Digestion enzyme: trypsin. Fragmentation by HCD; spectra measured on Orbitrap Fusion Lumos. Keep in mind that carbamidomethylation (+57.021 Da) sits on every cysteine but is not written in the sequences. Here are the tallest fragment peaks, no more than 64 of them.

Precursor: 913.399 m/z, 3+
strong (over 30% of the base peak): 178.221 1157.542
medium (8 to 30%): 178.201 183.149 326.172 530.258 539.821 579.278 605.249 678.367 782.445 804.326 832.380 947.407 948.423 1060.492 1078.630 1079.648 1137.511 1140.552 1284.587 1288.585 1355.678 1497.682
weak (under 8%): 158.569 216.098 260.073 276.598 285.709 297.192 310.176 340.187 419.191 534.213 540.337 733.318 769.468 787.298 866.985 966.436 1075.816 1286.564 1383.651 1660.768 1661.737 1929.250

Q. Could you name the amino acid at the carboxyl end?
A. Residue: aspartate (D).

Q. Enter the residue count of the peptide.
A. Residues: 23.

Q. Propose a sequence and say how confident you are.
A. TNTNVNCPIECFMPLDVQADRED
Reliability: 99%

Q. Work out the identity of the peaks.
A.
| m/z | ion |
|---|---|
| 1157.542 | y10+ |
| 579.278 | y10++ |
| 947.407 | y8+ |
| 832.380 | y7+ |
| 1288.585 | y11+ |
| 326.172 | PLD internal |
| 605.249 | y5+ |
| 804.326 | b7+ |
| 530.258 | b5+ |
| 1060.492 | y9+ |
| 733.318 | y6+ |
| 787.298 | b7-NH3+ |
| 419.191 | y3+ |
| 216.098 | b2+ |
| 340.187 | PIE internal |
| 534.213 | y4+ |